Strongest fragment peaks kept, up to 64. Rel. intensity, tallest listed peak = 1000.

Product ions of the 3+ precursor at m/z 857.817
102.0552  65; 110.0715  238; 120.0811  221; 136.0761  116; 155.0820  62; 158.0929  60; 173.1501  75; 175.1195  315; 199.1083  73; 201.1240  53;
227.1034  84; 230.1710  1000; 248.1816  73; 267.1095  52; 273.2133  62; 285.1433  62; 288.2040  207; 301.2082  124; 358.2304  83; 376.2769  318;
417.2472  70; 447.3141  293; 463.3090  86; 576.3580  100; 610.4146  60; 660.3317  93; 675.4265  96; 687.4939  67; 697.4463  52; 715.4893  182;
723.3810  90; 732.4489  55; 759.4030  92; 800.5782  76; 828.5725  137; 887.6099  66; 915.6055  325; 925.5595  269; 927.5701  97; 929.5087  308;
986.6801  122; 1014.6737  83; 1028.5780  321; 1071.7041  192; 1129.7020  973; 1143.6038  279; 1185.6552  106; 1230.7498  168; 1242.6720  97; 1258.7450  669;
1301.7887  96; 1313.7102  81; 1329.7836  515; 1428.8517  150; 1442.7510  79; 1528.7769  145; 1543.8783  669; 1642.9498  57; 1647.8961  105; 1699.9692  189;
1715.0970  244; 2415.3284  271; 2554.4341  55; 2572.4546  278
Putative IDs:
1. [+229.1629]-QK[+229.1629]LSVDEAVDVGLVNEELR 99%
Modified residues: a TMT 6/10/11-plex tag on the N-terminus and a TMT 6/10/11-plex tag on K2 | Intensity explained: 65% | Bonds covered: 17 of 18 | Protein: Epiplakin (EPPK1, P58107) | Position in protein: 1947-1965 | Measured neutral mass: 2570.429 Da | Order not shown by the fragments: N15-E16
Interpreted peaks: {"175.1195": "y1", "288.2040": "y2", "417.2472": "y3", "660.3317": "y5", "759.4030": "y6", "929.5087": "y8", "1028.5780": "y9", "1143.6038": "y10", "1242.6720": "y11", "1313.7102": "y12", "1442.7510": "y13", "358.2304": "b1", "715.4893": "b2", "828.5725": "b3", "915.6055": "b4", "1014.6737": "b5", "1129.7020": "b6", "1258.7450": "b7", "1329.7836": "b8", "1428.8517": "b9", "1543.8783": "b10", "1642.9498": "b11", "1699.9692": "b12", "158.0929": "y1-NH3", "687.4939": "a2", "800.5782": "a3", "887.6099": "a4", "986.6801": "a5", "1230.7498": "a7", "1301.7887": "a8", "201.1240": "internal-LS", "102.0552": "imm E", "230.1710": "whole tag"}

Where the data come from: The sample is from Homo sapiens. Protein cleavage by trypsin. Run on Q Exactive HF-X. Peaks come from MaxQuant's processed lists, in which most multiply charged fragments are given as 1+.